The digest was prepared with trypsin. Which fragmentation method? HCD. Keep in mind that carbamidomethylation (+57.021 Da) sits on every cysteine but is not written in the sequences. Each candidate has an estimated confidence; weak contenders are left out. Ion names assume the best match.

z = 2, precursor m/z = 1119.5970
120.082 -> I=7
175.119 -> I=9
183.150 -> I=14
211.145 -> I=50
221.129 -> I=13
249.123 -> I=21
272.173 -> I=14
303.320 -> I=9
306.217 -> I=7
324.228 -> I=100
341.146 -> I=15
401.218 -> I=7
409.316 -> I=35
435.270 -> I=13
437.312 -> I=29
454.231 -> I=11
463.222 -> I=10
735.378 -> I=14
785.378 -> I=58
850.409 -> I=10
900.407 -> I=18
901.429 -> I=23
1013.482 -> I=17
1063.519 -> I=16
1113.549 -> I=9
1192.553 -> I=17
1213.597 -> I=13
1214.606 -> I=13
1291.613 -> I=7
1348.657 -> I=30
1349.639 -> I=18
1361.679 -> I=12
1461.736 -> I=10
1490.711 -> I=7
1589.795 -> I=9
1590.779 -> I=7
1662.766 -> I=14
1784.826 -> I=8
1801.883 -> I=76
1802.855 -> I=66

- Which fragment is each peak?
  imm. F = 120.082; y_1 = 175.119; a_2 = 183.150; b_2 = 211.145; b_3-H2O = 306.217; b_3 = 324.228; int PDQ = 341.146; a_4 = 409.316; y_3 = 435.270; b_4 = 437.312; int IPDQ = 454.231; y_6 = 735.378; y_7 = 850.409; y_16^2 = 901.429; y_9 = 1063.519; y_10 = 1192.553; y_11 = 1291.613; y_12 = 1348.657; y_13 = 1461.736; y_14 = 1589.795; y_16-NH3 = 1784.826; y_16 = 1801.883

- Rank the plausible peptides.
  1. LPLIPDQIGVENVDNADFLR (prob. 0.99)

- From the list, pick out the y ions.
  y1, y3, y6, y7, y9, y10, y11, y12, y13, y14 and y16.

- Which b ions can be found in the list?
  b2, b3 and b4.

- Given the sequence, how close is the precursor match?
  Calculated m/z: 1119.5919; error: +4.6 ppm.